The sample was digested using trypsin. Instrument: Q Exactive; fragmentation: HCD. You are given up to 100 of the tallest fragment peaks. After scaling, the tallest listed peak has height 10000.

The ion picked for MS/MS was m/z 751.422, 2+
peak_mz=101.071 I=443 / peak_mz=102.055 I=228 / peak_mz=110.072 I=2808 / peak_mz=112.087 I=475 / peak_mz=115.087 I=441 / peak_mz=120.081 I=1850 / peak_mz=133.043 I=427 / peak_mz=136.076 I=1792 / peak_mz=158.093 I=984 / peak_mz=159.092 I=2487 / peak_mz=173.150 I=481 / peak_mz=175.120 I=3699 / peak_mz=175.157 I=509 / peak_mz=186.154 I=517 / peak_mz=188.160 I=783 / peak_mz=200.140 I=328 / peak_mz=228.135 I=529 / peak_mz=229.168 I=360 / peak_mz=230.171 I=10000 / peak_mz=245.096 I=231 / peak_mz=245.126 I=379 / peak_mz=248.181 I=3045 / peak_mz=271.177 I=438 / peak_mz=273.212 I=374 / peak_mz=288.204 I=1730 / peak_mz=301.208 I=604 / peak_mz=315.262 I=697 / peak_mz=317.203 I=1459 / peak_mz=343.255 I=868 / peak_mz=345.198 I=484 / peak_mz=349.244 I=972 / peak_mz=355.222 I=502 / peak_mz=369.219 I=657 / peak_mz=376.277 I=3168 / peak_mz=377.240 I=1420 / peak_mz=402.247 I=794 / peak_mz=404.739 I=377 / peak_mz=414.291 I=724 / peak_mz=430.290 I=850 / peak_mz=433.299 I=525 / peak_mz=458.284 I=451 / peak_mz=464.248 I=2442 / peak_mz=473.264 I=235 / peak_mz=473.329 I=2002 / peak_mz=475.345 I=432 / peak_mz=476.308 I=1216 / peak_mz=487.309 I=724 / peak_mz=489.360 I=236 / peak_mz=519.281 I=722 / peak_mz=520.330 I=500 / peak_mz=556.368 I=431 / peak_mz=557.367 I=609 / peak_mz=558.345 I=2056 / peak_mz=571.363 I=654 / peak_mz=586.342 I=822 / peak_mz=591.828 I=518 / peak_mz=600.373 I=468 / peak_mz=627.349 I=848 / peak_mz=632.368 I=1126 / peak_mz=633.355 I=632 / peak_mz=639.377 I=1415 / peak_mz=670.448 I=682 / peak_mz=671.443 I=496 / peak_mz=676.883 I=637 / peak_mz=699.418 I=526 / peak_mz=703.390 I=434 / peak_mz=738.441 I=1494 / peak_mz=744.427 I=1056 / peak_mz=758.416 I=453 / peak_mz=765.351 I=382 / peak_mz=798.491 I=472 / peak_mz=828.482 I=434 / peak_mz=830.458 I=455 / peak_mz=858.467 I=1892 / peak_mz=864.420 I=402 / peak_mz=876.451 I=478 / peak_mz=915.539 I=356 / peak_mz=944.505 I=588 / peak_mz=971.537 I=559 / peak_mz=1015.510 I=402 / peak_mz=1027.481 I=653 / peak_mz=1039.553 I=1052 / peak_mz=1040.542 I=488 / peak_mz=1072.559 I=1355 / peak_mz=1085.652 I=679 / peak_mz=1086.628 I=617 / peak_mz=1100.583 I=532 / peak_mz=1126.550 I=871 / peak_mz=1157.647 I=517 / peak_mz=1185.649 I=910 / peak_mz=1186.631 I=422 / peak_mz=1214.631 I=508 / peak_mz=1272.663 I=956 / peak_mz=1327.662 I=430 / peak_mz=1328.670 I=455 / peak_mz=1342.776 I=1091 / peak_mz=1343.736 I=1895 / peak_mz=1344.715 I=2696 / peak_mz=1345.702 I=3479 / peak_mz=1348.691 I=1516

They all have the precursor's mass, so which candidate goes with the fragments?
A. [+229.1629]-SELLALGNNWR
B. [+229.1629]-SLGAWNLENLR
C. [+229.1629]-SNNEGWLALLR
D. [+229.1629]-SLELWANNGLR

B ([+229.1629]-SLGAWNLENLR).

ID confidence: very high, 99%
Explained peaks: imm E (102.055), imm R-17 (112.087), y1-17 (158.093), imm W (159.092), y1 (175.120), cleaved tag (230.171), y2-17 (271.177), y2 (288.204), b1 (317.203), y3 (402.247), b2 (430.290), b3 (487.309), b4 (558.345), y5-17 (627.349), b5 (744.427), y6 (758.416), b6 (858.467), y7 (944.505), y9 (1072.559), b8 (1100.583), y10 (1185.649), b9 (1214.631)